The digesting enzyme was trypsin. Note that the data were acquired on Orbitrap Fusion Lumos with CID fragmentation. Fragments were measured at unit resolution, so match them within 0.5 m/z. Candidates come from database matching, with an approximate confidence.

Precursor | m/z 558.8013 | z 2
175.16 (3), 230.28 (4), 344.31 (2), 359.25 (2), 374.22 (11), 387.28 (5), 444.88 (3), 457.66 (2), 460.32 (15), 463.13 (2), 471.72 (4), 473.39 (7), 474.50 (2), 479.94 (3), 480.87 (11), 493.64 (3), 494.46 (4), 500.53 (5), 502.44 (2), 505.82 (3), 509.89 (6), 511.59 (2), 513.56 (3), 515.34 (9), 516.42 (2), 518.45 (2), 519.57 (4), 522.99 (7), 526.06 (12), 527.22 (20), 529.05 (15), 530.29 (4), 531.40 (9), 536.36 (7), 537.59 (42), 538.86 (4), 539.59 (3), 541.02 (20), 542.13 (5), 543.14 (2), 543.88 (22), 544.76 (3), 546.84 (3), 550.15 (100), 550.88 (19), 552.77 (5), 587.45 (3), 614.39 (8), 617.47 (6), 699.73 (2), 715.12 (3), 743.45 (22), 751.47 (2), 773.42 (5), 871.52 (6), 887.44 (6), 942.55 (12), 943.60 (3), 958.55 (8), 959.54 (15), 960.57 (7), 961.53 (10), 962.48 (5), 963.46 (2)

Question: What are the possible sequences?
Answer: [+229.1629]-NGNVEQAR
Posterior probability: 0.95

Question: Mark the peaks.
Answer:
175.16 y1
344.31 b1
374.22 y3
387.28 y7^2+
515.34 b3
516.42 b3 13C
550.15 precursor-H2O^2+
614.39 b4
743.45 b5
773.42 y7
871.52 b6
942.55 b7
943.60 b7 13C